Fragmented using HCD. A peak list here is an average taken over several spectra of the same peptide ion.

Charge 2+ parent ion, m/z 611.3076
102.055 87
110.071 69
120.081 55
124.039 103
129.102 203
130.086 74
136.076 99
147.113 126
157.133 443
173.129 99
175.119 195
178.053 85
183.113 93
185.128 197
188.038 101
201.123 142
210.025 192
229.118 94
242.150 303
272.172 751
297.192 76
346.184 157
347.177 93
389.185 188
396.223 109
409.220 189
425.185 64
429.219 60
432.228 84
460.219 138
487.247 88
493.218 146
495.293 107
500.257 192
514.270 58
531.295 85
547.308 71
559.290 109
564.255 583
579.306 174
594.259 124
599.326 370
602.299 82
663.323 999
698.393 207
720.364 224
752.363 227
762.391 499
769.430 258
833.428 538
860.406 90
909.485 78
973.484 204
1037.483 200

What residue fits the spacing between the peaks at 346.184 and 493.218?
Peak-to-peak difference 147.034; matches methionine (M) with oxidation, residue mass 147.035.

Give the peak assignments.
- 157.133: a2
- 175.119: y1
- 185.128: b2
- 242.150: b3
- 346.184: y4
- 389.185: b4
- 396.223: b5-CH4SO
- 429.219: y5-CH4SO
- 432.228: a5
- 460.219: b5
- 493.218: y5
- 495.293: b6-CH4SO
- 500.257: y6-CH4SO
- 531.295: a6
- 559.290: b6
- 564.255: y6
- 579.306: prec-CH4SO²⁺
- 599.326: y7-CH4SO
- 602.299: prec-H2O²⁺
- 663.323: y7
- 698.393: y8-CH4SO
- 762.391: y8
- 769.430: y9-CH4SO
- 833.428: y9
- 973.484: y11-CH4SO
- 1037.483: y11

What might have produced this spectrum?
ALGM(ox)AVVAM(ox)GGGR (prob. 99%)

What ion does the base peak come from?
The m/z 663.323 peak is y7, meaning the last 7 residues (VAMGGGR), charge 1+.